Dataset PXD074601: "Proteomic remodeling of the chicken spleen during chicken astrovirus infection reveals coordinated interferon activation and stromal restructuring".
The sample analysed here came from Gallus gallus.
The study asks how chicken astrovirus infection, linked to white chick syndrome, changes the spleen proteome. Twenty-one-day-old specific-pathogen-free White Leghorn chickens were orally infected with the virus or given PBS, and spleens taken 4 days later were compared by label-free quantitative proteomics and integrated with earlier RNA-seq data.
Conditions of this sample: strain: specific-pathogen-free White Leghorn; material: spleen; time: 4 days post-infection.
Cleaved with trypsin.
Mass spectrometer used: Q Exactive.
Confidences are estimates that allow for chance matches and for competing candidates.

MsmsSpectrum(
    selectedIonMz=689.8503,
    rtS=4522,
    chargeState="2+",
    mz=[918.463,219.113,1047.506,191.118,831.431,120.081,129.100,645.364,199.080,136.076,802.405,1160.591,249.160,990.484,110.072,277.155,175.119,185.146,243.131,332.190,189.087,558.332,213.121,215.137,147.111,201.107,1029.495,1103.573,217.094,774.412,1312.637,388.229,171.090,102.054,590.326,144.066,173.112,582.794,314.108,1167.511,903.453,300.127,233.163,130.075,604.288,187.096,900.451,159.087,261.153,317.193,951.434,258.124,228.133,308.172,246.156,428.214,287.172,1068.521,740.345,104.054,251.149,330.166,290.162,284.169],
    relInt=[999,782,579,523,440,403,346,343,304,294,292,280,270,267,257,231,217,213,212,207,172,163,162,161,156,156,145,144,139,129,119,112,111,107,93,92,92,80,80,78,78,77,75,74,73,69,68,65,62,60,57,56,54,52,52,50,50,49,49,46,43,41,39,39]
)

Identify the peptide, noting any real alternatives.
1) AFLESGESGLAAAR (99%)

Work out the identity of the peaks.
175.12 is y(1); 246.16 is y(2); 317.19 is y(3); 388.23 is y(4); 558.33 is y(6); 645.36 is y(7); 774.41 is y(8); 831.43 is y(9); 918.46 is y(10); 1047.51 is y(11); 1160.59 is y(12); 219.11 is b(2); 900.45 is y(10)-H2O; 1029.50 is y(11)-H2O; 191.12 is a(2); 215.14 is int LE-CO; 243.13 is int LE; 330.17 is int LES; 102.05 is immonium E; 120.08 is immonium F

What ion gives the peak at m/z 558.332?
The signal at m/z 558.332 is annotated y(6): the last 6 residues (GLAAAR), charge 1+.

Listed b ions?
b2.

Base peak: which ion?
It is y(10) at m/z 918.463: the last 10 residues (SGESGLAAAR), charge 1+.